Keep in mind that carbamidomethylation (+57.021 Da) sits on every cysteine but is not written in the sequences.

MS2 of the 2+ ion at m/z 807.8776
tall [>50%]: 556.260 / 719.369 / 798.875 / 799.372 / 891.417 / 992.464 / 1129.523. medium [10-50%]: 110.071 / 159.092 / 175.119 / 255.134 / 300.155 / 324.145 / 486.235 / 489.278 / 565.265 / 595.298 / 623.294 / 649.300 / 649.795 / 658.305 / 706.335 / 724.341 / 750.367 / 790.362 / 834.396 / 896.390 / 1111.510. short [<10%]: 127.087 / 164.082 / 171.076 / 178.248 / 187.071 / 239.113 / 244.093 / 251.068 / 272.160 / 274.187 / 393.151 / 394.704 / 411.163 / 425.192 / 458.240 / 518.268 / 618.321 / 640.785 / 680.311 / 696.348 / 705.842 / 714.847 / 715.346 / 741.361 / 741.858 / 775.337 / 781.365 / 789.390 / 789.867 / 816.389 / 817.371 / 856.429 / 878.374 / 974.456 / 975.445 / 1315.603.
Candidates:
- N(deam)ALWHTGDTESQVR - almost certain
PTMs: deamidation on N1; Monoisotopic mass: 1613.7434 Da; Bonds covered: 12 of 13; Order not fixed by the main ion series: S11-Q12
Assignments: 992.46 = y9; 891.42 = y8; 1129.52 = y10; 799.37 = precursor-17^2+; 719.37 = y6; 798.88 = precursor-18^2+; 556.26 = y10-18^2+; 565.27 = y10^2+; 623.29 = b5; 658.31 = y11^2+; 159.09 = imm W; 724.34 = b6; 300.16 = b3; 649.80 = y11-17^2+; 649.30 = y11-18^2+; 834.40 = y7; 324.15 = internal-WH; 175.12 = y1; 750.37 = y13^2+; 1111.51 = y10-18; 489.28 = y4; 595.30 = a5; 486.24 = b4; 110.07 = imm H; 706.34 = b6-18; 896.39 = b8; 974.46 = y9-18; 715.35 = y12^2+ isotope; 187.07 = b2; 274.19 = y2; 458.24 = a4; 1315.60 = y11; 714.85 = y12^2+; 741.86 = y13-17^2+; 239.11 = internal-HT; 741.36 = y13-18^2+; 975.45 = y9-17; 781.37 = b7; 705.84 = y12-18^2+; 272.16 = a3; 411.16 = internal-HTGD; 425.19 = internal-WHT; 878.37 = b8-18; 618.32 = y5; 696.35 = a6; 817.37 = y7-17; 816.39 = y7-18

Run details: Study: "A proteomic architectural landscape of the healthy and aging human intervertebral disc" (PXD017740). Sample: Homo sapiens. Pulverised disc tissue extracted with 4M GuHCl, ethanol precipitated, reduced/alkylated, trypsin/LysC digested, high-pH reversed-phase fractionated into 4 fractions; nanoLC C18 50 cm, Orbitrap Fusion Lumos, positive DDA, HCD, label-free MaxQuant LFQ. The sample was digested using trypsin. Mass spectrometer Orbitrap Fusion Lumos, fragmentation HCD.